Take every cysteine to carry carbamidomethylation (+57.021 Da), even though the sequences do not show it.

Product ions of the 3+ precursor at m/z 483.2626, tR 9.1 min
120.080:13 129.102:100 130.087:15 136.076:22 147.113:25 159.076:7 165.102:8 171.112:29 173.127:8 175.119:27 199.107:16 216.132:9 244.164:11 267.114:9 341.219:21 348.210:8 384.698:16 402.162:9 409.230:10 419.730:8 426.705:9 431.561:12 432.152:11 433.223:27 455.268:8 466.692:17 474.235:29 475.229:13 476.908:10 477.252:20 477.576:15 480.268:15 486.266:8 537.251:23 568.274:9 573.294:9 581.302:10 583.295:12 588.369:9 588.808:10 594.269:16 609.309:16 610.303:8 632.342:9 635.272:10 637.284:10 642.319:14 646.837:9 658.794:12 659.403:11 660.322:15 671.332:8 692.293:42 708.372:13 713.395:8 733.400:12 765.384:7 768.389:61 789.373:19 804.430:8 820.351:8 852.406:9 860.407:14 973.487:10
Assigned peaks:
147.11: y1 +K
588.37: y5
659.40: y6 +A
486.27: b4
573.29: b5 +S
660.32: b6 +S
789.37: b7 +E
860.41: b8 +A
973.49: b9 +L
129.10: y1-H2O
130.09: y1-NH3
120.08: b2-NH3++
642.32: b6-H2O
477.25: prec-H2O+++
477.58: prec-NH3+++
Call: VRTESSEALKAEK
Confidence in the match: very high, 99%
Modifications: none
Formula: C60H106N18O23
Calculated monoisotopic mass: 1446.7678 Da
Matched intensity: 30%
Cleavages seen: 7 of 12
Protein match: Microtubule-associated protein 1A (Map1a, Q9QYR6)
Measured neutral mass: 1446.766 Da
Residues whose order the peaks leave open: V1-E4, K10-E12

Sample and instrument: Sample source (organism): Mus musculus. Cleaved with trypsin. The instrument in this experiment was Orbitrap Fusion Lumos; ions were fragmented by HCD.